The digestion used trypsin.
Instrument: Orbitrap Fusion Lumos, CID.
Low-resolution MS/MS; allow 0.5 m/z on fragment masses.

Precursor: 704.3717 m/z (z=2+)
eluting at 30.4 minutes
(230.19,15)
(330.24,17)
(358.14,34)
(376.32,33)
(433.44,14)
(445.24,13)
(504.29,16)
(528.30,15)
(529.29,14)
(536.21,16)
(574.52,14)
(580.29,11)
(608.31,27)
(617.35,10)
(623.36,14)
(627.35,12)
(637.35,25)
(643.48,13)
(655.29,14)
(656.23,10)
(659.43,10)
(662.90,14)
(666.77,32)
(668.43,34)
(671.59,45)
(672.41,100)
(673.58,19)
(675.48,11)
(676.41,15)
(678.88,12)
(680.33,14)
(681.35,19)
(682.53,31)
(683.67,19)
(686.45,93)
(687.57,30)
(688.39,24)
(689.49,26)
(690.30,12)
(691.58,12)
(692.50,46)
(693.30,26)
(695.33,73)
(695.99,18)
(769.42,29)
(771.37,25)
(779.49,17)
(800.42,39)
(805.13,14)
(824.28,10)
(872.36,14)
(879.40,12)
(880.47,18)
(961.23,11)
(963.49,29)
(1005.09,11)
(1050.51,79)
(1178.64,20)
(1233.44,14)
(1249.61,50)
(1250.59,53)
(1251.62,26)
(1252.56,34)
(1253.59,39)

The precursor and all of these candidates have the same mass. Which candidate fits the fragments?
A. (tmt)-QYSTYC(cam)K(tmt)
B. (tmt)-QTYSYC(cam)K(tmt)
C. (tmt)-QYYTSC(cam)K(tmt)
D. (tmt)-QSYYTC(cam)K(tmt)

D, (tmt)-QSYYTC(cam)K(tmt).

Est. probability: 99%
Marked peaks: 376.32 = y1; 536.21 = y2; 637.35 = y3; 800.42 = y4; 963.49 = y5; 1050.51 = y6; 358.14 = b1; 445.24 = b2; 608.31 = b3; 771.37 = b4; 872.36 = b5; 330.24 = a1; 580.29 = a3; 695.33 = parent-H2O(2+)